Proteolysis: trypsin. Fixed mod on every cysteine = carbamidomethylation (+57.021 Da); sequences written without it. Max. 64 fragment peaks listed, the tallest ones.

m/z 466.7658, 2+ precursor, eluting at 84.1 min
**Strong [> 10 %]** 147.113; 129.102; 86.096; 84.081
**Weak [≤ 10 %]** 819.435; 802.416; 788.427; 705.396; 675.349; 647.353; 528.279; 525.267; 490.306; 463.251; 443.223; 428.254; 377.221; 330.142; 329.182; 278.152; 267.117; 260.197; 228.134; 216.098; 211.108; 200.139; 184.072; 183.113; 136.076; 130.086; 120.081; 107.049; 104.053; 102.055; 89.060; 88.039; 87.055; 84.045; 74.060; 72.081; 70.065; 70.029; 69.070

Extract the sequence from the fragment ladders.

The neutral mass calculated from the precursor m/z 466.7658 and charge 2+ is 931.517 Da.

y ions: C-terminus first, starting mass water plus a proton (19.018):
y1 147.113: +128.095 = K
y2 278.152: +131.039 = M
y3 377.221: +99.069 = V
y4 490.306: +113.085 = L/I
y6 705.396: +215.090 = a gap that could be N + T, or Q + S
y7 819.435: +114.039 = N
Gap from the last y ion to MH+: 113.09 = L/I

Reading from the N-terminal end, the b series starts at a proton (1.007):
b2 228.134: +227.127 = a gap that could be A + R, or L/I + N, or Q + V
b3 329.182: +101.048 = T
b4 443.223: +114.041 = N

The sequence assigned to this spectrum is INTNLVMK, and its computed mass is 931.516 Da. The masses do not tell L from I, so that choice is not read from the ladders.

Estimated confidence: high
Fragment matches:
m/z 72.081: V immonium
m/z 74.060: T immonium
m/z 84.081: K-NH3 immonium
m/z 86.096: L/I immonium
m/z 87.055: N immonium
m/z 104.053: M immonium
m/z 129.102: y1-H2O
m/z 130.086: y1-NH3
m/z 147.113: y1
m/z 200.139: a2
m/z 211.108: b2-NH3
m/z 216.098: int. NT
m/z 228.134: b2
m/z 278.152: y2
m/z 329.182: b3
m/z 330.142: int. NTN
m/z 377.221: y3
m/z 428.254: int. TNLV
m/z 443.223: b4
m/z 490.306: y4
m/z 705.396: y6
m/z 802.416: y7-NH3
m/z 819.435: y7